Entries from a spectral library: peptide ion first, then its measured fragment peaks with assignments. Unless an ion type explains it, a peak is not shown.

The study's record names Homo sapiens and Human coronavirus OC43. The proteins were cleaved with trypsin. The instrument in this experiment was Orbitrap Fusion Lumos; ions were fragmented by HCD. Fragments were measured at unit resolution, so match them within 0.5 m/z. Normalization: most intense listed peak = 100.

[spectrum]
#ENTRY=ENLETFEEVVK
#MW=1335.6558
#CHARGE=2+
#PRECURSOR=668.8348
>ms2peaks
mz[851.37]=100 [y7]
mz[980.55]=72 [y8]
mz[244.18]=60 [b2]
mz[750.42]=41 [y6]
mz[1093.71]=39 [y9]
mz[226.20]=31 [b2-H2O]
mz[603.27]=28 [y5]
mz[474.35]=25 [y4]
mz[357.21]=24 [b3]
mz[339.23]=23 [b3-H2O]
mz[147.05]=20 [y1]
mz[246.28]=17 [y2]
mz[216.19]=16 [a2]
mz[129.11]=15 [y1-H2O]
mz[345.20]=11 [y3]
mz[120.17]=10 [imm F]
mz[569.40]=9 [b5-H2O]
Reliability: 99%